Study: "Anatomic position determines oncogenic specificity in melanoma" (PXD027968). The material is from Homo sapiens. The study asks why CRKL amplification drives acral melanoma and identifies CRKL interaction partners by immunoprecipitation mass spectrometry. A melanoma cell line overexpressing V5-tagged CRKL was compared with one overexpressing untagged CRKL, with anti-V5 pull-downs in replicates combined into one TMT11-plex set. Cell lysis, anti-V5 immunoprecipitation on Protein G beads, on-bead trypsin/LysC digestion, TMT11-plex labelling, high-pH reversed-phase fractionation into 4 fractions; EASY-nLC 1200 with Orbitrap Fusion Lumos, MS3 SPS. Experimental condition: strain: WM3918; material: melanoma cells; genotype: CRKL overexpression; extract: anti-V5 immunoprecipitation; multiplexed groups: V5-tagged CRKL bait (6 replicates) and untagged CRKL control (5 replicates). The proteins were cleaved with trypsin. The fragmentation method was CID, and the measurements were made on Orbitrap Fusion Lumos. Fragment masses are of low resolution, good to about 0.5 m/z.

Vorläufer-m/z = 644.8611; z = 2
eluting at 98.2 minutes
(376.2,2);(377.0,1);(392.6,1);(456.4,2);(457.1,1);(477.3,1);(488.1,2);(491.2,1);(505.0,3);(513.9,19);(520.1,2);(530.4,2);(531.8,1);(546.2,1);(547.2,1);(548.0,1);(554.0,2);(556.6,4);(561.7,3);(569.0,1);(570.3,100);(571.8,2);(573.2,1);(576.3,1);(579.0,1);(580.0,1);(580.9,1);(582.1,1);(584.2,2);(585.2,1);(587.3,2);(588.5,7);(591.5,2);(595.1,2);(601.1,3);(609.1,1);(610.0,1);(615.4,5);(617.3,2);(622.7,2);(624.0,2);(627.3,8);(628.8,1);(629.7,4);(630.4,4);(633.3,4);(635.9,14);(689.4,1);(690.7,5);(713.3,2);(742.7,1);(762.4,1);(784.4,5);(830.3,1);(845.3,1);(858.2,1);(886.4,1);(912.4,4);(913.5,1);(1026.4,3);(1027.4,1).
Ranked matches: {"[+229.1629]-ILQEAQNLM": 0.85}
Chemical formula: C53[13C]4H98N13[15N]O17S
Calculated monoisotopic mass: 1287.7060 Da
Error: +1.3 ppm
Cleavages seen: 6 of 8
From protein: Cell division cycle 5-like protein (CDC5L, Q99459)
Protein positions: 362-370
Taxon: Homo sapiens
Precursor neutral mass: 1287.708 Da
Marked peaks: prec-H2O++ = 635.9, b5 = 784.4, b6 = 912.4, b7 = 1026.4, b2 = 456.4, b4 = 713.3, b3 = 584.2, b6 M+1 = 913.5, b7 M+1 = 1027.4